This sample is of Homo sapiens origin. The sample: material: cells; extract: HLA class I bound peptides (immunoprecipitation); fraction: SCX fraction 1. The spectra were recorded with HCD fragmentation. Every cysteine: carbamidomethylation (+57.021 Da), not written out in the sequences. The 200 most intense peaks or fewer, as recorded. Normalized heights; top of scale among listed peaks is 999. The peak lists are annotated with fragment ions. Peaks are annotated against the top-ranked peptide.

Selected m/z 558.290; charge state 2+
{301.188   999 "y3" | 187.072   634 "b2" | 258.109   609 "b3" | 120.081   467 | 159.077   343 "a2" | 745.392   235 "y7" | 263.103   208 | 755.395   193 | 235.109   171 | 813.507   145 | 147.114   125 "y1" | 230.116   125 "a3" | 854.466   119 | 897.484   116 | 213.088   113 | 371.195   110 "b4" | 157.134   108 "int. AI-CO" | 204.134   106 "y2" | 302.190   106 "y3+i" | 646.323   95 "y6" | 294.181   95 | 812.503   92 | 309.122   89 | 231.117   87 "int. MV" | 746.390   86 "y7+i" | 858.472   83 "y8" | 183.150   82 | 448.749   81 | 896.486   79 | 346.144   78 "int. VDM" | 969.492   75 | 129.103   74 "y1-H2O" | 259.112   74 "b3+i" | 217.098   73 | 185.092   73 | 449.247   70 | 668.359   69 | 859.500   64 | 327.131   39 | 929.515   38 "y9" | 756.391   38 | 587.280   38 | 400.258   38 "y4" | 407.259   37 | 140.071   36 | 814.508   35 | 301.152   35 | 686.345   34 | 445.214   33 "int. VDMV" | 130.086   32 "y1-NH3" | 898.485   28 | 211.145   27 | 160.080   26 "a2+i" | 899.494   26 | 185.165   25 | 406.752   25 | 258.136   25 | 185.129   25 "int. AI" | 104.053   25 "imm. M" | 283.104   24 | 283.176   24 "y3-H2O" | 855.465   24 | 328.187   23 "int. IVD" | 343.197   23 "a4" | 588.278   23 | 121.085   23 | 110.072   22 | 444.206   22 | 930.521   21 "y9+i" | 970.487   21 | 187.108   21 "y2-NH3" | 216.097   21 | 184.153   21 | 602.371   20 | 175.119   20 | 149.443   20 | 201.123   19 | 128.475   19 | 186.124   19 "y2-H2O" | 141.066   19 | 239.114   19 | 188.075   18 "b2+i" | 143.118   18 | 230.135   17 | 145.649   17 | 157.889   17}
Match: DAAIVDMVPGK (confident)
Mods: none
Monoisotopic mass: 1114.5692 Da
Share of listed intensity explained: 57%
Cleavages seen: 8 of 10
Observed mass: 1114.565 Da
Residues whose order the peaks leave open: D1-A2, D6-M7